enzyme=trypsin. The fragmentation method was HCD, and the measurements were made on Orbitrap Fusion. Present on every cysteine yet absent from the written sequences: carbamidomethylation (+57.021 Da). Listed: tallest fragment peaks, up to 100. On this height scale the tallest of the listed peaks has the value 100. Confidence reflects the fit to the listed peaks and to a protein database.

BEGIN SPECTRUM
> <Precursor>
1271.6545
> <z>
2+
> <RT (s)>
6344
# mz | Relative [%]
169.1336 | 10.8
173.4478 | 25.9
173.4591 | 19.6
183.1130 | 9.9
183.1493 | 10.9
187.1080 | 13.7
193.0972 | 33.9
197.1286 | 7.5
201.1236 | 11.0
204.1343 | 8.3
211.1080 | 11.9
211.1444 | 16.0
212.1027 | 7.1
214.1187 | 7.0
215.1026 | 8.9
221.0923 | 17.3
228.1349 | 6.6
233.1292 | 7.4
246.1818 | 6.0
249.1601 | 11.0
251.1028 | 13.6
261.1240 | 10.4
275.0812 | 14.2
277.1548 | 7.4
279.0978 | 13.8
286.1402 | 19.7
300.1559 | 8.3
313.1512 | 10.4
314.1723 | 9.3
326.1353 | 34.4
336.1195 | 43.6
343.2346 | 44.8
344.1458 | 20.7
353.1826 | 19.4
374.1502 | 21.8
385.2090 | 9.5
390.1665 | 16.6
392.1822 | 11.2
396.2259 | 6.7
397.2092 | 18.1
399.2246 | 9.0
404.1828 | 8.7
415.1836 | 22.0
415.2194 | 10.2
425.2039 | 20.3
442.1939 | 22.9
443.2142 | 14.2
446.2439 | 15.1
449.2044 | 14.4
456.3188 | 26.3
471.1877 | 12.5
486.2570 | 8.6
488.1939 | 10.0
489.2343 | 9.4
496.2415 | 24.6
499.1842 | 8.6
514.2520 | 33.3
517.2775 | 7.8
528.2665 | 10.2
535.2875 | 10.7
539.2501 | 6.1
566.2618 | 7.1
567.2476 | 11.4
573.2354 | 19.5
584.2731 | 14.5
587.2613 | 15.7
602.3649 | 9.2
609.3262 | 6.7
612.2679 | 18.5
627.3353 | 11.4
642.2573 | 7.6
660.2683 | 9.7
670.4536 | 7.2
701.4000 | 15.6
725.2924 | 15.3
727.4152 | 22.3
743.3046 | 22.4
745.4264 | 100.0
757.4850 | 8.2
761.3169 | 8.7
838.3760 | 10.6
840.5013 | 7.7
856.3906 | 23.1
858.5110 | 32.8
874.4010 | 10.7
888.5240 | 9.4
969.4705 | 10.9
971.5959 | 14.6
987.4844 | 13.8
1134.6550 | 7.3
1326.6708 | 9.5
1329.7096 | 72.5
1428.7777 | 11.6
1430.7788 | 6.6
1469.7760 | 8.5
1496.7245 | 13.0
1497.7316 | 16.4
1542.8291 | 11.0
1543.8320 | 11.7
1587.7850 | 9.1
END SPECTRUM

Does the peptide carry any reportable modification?
No reportable modification.

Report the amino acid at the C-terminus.
That is lysine (K).

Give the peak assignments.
{"y12": 1329.71, "y3": 343.23, "b3-H2O": 326.14, "b5": 514.25, "y4": 456.32, "b5-H2O": 496.24, "internal PNTE": 442.19, "internal NCV": 374.15, "b3": 344.15, "b4-H2O": 425.20, "internal DVA": 286.14, "internal PNTEM": 573.24, "b4": 443.21, "b2-H2O": 211.11, "y14 isotope": 1543.83, "y13": 1428.78, "b6": 627.34, "y14": 1542.83, "a2": 201.12, "internal PNT": 313.15, "a4": 415.22, "internal NCVN": 488.19, "internal PNTEMS": 660.27, "internal VDVA": 385.21, "y8": 888.52, "internal VDV": 314.17, "internal DVAI": 399.22, "a5": 486.26, "y7": 757.49, "y6": 670.45, "b6-H2O": 609.33, "y2": 246.18}

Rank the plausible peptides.
#1 EVDVAINCVNVPNTEMSTILPVK (prob. 99%)

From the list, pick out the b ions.
b3, b4, b5 and b6.

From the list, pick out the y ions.
y2, y3, y4, y6, y7, y8, y12, y13 and y14.